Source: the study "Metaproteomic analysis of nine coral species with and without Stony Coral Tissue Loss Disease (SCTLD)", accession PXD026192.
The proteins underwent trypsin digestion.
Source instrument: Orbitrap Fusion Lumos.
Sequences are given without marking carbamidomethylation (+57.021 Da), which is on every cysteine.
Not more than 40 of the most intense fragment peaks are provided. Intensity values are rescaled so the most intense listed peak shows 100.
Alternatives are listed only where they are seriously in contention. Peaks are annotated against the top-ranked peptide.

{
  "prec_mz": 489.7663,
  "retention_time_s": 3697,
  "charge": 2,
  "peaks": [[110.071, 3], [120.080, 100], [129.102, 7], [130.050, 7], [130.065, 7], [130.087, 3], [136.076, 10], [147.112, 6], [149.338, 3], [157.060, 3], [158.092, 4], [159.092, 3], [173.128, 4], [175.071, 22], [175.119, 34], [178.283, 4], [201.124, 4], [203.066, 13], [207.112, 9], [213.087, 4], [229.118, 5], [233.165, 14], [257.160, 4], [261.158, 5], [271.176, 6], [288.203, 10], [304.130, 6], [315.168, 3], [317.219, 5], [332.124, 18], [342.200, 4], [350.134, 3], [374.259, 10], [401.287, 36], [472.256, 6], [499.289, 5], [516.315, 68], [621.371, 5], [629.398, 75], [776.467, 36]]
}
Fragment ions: y1 (175.119) | y2 (288.203) | y3 (401.287) | y4 (516.315) | y5 (629.398) | y6 (776.467) | b2 (203.066) | b3 (350.134) | y1-NH3 (158.092) | y2-NH3 (271.176) | y4-NH3 (499.289) | b3-H2O (332.124) | a2 (175.071) | int LD-CO (201.124) | int LD (229.118) | int FL-CO (233.165) | int FL (261.158) | int LDL (342.200) | immonium F (120.080)
Assignment: DSFLDLIR
Match confidence: 99%
Modifications: none | Elemental formula: C44H71N11O14 | Error: -0.2 ppm | Matched intensity: 81% | Bond coverage: 6 of 7 | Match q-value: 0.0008 | Neutral mass: 977.518 Da | Residues the ladder does not order: D1-S2